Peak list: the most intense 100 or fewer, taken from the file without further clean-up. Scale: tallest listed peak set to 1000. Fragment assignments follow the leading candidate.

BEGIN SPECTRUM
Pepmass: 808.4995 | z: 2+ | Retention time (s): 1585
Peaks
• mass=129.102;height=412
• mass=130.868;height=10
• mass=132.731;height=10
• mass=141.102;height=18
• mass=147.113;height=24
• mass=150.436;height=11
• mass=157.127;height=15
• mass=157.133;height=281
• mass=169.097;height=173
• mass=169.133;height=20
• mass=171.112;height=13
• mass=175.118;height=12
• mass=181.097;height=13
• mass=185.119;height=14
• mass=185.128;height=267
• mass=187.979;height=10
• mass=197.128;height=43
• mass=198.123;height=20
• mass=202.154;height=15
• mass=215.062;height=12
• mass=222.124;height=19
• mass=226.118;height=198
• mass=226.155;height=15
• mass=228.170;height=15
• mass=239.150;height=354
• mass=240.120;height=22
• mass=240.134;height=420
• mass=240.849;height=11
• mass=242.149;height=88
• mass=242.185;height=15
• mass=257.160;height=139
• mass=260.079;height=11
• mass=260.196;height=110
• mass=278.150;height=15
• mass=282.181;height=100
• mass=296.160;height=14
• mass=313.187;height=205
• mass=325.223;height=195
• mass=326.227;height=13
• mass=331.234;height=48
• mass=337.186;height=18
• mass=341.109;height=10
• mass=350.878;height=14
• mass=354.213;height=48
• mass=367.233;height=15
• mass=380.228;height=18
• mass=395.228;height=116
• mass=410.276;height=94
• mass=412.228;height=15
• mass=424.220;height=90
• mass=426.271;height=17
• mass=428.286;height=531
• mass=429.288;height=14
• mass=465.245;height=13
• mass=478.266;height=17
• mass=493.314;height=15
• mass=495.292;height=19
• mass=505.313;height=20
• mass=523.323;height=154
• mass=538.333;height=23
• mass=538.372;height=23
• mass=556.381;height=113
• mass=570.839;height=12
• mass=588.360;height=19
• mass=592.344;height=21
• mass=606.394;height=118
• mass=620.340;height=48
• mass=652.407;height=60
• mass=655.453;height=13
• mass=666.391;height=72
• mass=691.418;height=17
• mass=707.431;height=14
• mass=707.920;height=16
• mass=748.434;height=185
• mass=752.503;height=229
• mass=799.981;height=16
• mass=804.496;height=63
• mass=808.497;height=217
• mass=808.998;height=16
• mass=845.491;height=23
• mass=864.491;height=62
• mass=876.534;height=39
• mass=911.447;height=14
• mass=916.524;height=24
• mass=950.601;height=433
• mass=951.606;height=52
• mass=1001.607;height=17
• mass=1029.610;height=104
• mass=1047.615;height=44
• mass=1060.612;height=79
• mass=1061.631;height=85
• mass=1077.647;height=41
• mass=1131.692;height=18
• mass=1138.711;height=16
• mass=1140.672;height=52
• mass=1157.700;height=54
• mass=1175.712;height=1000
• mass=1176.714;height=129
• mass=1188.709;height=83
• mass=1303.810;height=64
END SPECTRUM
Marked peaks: 129.102 = y1-H2O+, 141.102 = internal PA-CO, 147.113 = y1+, 157.133 = a2+, 169.097 = internal PA, 169.133 = internal PV-CO, 185.128 = b2+, 197.128 = internal PV, 198.123 = internal PQ-CO, 226.118 = internal PQ, 226.155 = internal KP, 228.170 = internal VK, 242.149 = internal LQ, 242.185 = y2-H2O+, 257.160 = internal QK, 260.196 = y2+, 282.181 = internal PAI, 296.160 = b3-NH3+, 313.187 = b3+, 325.223 = internal PVK, 326.227 = internal PVK iso1, 331.234 = y3+, 354.213 = internal QKP, 395.228 = internal PTPV, 410.276 = y4-H2O+, 424.220 = internal PQPT, 426.271 = internal TPVK, 428.286 = y4+, 429.288 = y4+ iso1, 493.314 = internal PVKPA, 523.323 = internal PTPVK, 538.333 = b5+, 556.381 = y5+, 588.360 = y11++, 606.394 = internal PVKPAI, 620.340 = internal PQPTPV, 652.407 = y12++, 655.453 = y6+, 666.391 = b6+, 707.431 = y13-H2O++, 707.920 = y13-NH3++, 752.503 = y7+, 799.981 = parent-NH3++, 808.497 = parent++, 808.998 = parent++ iso1, 864.491 = b8+, 950.601 = y9+, 951.606 = y9+ iso1, 1060.612 = b10+, 1061.631 = y10-NH3+, 1157.700 = y11-H2O+, 1175.712 = y11+, 1176.714 = y11+ iso1, 1188.709 = b11+, 1303.810 = y12+
Peptide call: ALQKPQPTPVKPAIK
Confidence: almost certain, 99%
Modifications: none; Calculated mass: 1614.9821 Da; Mass error: +1.4 ppm; Bonds covered: 12 of 14; Observed mass: 1614.984 Da; Order taken from the database: A1-L2, P7-T8

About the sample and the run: The protease used was trypsin. MS used: Orbitrap Fusion.